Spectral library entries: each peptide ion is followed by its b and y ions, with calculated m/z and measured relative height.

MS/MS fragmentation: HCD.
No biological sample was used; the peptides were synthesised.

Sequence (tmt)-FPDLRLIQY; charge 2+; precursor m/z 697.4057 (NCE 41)
182.081;30 (y1)
310.140;30 (y2)
377.239;340 (b1)
429.755;120 (b5++)
474.291;20 (b2)
486.297;30 (b6++)
542.839;30 (b7++)
589.318;679 (b3)
606.869;20 (b8++)
692.409;50 (y5)
702.402;90 (b4)
805.493;999 (y6)
920.520;30 (y7)
1017.573;230 (y8)

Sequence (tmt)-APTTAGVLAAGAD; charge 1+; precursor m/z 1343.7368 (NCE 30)
301.207;579 (b1)
333.140;20 (y4)
398.260;50 (b2)
404.178;20 (y5)
499.308;190 (b3)
517.262;30 (y6)
600.355;300 (b4)
671.393;430 (b5)
728.414;549 (b6)
827.482;999 (b7)
940.567;839 (b8)
1011.604;789 (b9)
1043.537;120 (y12)
1082.641;460 (b10)
1139.662;220 (b11)
1210.699;170 (b12)

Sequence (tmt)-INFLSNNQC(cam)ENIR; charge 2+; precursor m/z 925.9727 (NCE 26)
175.119;519 (y1)
288.203;80 (y2)
343.254;999 (b1)
402.246;340 (y3)
457.297;490 (b2)
531.289;110 (y4)
604.366;589 (b3)
691.319;140 (y5)
717.450;779 (b4)
804.482;270 (b5)
819.378;120 (y6)
918.525;250 (b6)
933.421;180 (y7)
1032.568;170 (b7)
1047.464;230 (y8)
1134.496;819 (y9)
1160.626;220 (b8)
1247.580;450 (y10)
1320.657;90 (b9)
1394.648;320 (y11)
1449.699;230 (b10)
1508.691;939 (y12)
1563.742;100 (b11)
1676.826;150 (b12)

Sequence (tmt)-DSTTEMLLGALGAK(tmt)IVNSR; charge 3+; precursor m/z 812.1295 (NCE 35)
175.119;509 (y1)
262.151;140 (y2)
345.197;599 (b1)
376.194;180 (y3)
432.229;160 (b2)
473.306;60 (y6++)
475.262;150 (y4)
508.824;110 (y7++)
533.277;160 (b3)
537.335;360 (y8++)
588.346;170 (y5)
593.877;290 (y9++)
629.396;170 (y10++)
634.325;170 (b4)
657.906;390 (y11++)
714.448;290 (y12++)
763.367;999 (b5)
770.990;140 (y13++)
836.511;170 (y14++)
894.408;899 (b6)
901.032;70 (y15++)
924.021;150 (b14++)
945.604;90 (y6)
951.556;90 (y16++)
980.563;110 (b15++)
1002.080;60 (y17++)
1007.492;569 (b7)
1016.641;90 (y7)
1030.097;50 (b16++)
1045.596;180 (y18++)
1073.663;420 (y8)
1087.119;60 (b17++)
1120.576;160 (b8)
1130.635;150 (b18++)
1177.597;120 (b9)
1186.747;180 (y9)
1248.634;110 (b10)
1257.784;80 (y10)
1314.806;370 (y11)
1361.718;60 (b11)
1427.890;180 (y12)
1540.974;50 (y13)
1672.014;30 (y14)

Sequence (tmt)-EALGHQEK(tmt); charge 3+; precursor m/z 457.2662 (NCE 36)
359.213;160 (b1)
369.211;90 (b5++)
376.276;360 (y1)
385.722;80 (y4++)
430.250;290 (b2)
433.240;90 (b6++)
497.761;60 (b7++)
505.318;490 (y2)
543.334;330 (b3)
600.355;999 (b4)
633.377;400 (y3)
737.414;140 (b5)

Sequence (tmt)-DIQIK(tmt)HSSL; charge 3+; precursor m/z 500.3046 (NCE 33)
110.071;190 (imm H)
132.102;20 (y1)
219.134;30 (y2)
306.166;20 (y3)
345.197;60 (b1)
400.745;10 (y5++)
443.225;110 (y4)
458.281;80 (b2)
528.845;999 (b5++)
577.858;30 (y8++)
586.340;140 (b3)
597.374;200 (b6++)
640.890;30 (b7++)
699.424;30 (b4)
800.483;40 (y5)
913.567;10 (y6)

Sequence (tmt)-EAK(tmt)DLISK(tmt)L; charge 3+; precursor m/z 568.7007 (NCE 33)
359.213;80 (b1)
394.258;60 (b3++)
430.250;20 (b2)
451.771;999 (b4++)
489.360;40 (y2)
508.313;240 (b5++)
564.855;300 (b6++)
576.392;220 (y3)
608.371;60 (b7++)
637.926;40 (y7++)
673.445;110 (y8++)
689.476;100 (y4)
802.560;280 (y5)
902.535;20 (b4)
917.587;20 (y6)

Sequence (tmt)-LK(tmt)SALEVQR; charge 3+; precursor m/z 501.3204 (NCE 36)
175.119;400 (y1)
303.178;20 (y2)
343.254;60 (b1)
350.760;60 (b2++)
394.276;70 (b3++)
402.246;170 (y3)
429.794;220 (b4++)
486.336;270 (b5++)
531.289;40 (y4)
550.858;999 (b6++)
580.353;180 (y8++)
600.392;290 (b7++)
644.373;80 (y5)
664.421;200 (b8++)
715.410;50 (y6)
802.442;110 (y7)
1100.708;40 (b6)

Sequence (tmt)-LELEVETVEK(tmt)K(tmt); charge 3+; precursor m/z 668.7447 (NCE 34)
343.254;563 (b1)
367.270;829 (y2++)
376.276;542 (y1)
431.792;319 (y3++)
472.297;638 (b2)
481.326;213 (y4++)
531.850;999 (y5++)
585.381;244 (b3)
596.371;340 (y6++)
645.905;924 (y7++)
710.427;383 (y8++)
714.424;744 (b4)
733.534;202 (y2)
766.969;723 (y9++)
813.492;276 (b5)
814.979;244 (b10++)
831.490;712 (y10++)
862.576;244 (y3)
942.535;319 (b6)
961.645;96 (y4)
1043.582;85 (b7)
1062.692;106 (y5)
1191.735;85 (y6)

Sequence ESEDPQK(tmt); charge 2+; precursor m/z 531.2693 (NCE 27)
217.082;48 (b2)
346.124;48 (b3)
358.711;205 (y4++)
376.276;301 (y1)
461.151;156 (b4)
504.334;132 (y2)
601.387;999 (y3)
716.414;132 (y4)